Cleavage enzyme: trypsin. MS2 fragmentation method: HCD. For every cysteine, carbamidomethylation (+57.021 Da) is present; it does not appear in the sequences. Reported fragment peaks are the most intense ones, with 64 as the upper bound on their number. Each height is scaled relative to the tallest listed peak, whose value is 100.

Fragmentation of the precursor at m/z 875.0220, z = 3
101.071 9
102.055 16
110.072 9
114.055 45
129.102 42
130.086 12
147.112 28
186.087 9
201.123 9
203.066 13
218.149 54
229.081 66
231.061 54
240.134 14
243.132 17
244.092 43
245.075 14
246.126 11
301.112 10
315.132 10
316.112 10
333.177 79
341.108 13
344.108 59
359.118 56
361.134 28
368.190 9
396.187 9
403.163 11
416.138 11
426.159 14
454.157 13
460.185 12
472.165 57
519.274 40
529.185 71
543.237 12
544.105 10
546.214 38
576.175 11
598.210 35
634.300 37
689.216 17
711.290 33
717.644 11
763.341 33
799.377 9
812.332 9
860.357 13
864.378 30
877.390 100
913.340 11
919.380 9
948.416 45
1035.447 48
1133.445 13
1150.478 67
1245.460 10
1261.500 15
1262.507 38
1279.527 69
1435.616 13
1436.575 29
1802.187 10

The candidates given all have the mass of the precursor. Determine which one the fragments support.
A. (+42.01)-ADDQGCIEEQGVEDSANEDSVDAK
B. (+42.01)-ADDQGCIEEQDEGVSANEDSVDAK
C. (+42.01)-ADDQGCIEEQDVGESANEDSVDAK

Option A. Matched b and y ions per candidate: 19 for A, 16 for B and 16 for C.

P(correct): 0.99
Annotated peaks:
147.112 → y1 +K
218.149 → y2 +A
333.177 → y3 +D
519.274 → y5 +SV
634.300 → y6 +D
763.341 → y7 +E
877.390 → y8 +N
948.416 → y9 +A
1035.447 → y10 +S
1150.478 → y11 +D
1279.527 → y12 +E
1435.616 → y14 +GV
114.055 → b1 +(+42.01)-A
229.081 → b2 +D
344.108 → b3 +D
472.165 → b4 +Q
529.185 → b5 +G
689.216 → b6 +C
1245.460 → b11
129.102 → y1-H2O
130.086 → y1-NH3
201.123 → y2-NH3
860.357 → y8-NH3
1133.445 → y11-NH3
1261.500 → y12-H2O
1262.507 → y12-NH3
454.157 → b4-H2O
913.340 → b8-H2O
316.112 → a3
186.087 → int(QG)
203.066 → int(DS)
231.061 → int(DD)
243.132 → int(IE)
244.092 → int(DQ)
245.075 → int(ED)
301.112 → int(DQG)
359.118 → int(DDQ)
403.163 → int(CIE)
416.138 → int(DDQG)
460.185 → int(GCIE)
101.071 → imm(Q)
102.055 → imm(E)